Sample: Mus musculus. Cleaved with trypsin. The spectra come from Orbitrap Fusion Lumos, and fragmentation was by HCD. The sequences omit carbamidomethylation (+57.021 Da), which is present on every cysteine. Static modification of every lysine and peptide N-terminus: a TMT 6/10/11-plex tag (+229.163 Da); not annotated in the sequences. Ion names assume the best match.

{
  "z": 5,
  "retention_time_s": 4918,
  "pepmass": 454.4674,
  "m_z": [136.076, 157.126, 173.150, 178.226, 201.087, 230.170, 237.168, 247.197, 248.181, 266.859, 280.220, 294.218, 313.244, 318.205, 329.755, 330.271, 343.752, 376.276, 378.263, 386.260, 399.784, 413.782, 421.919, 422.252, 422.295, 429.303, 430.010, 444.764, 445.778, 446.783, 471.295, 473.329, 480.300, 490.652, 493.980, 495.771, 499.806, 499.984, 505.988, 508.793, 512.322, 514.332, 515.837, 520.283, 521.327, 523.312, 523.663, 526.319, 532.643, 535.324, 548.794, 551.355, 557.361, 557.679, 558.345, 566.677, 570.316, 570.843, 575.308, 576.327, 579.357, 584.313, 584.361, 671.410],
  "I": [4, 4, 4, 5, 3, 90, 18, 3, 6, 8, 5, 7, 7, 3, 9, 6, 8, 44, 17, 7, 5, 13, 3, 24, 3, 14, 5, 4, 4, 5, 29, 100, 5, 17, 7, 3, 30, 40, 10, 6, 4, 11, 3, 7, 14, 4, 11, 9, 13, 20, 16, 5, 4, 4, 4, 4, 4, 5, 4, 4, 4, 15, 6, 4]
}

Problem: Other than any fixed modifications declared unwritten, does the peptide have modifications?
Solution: Reportable modification: yes; phosphorylation on S3.

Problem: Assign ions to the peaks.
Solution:
  376.276 y1 +K
  473.329 y2 +P
  237.168 y2++
  515.837 y5++ +KAE
  551.355 y6++ +A
  294.218 b1++ +K
  343.752 b2++ +V
  520.283 b5++ +S(+79.97)AD
  548.794 b6++ +G
  584.313 b7++ +A
  532.643 b9+++ +AK
  584.361 y3-H2O
  378.263 b3-H3PO4++
  413.782 b4-H3PO4++
  471.295 b5-H3PO4++
  499.806 b6-H3PO4++
  535.324 b7-H3PO4++
  575.308 b7-H2O++
  570.843 b8-H3PO4++
  201.087 internal-AE
  429.303 internal-AK
  557.361 internal-GAAK
  558.345 internal-KAE
  230.170 tag ion

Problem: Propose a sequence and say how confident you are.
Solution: KVS(+79.97)ADGAAKAEPK - high, 99%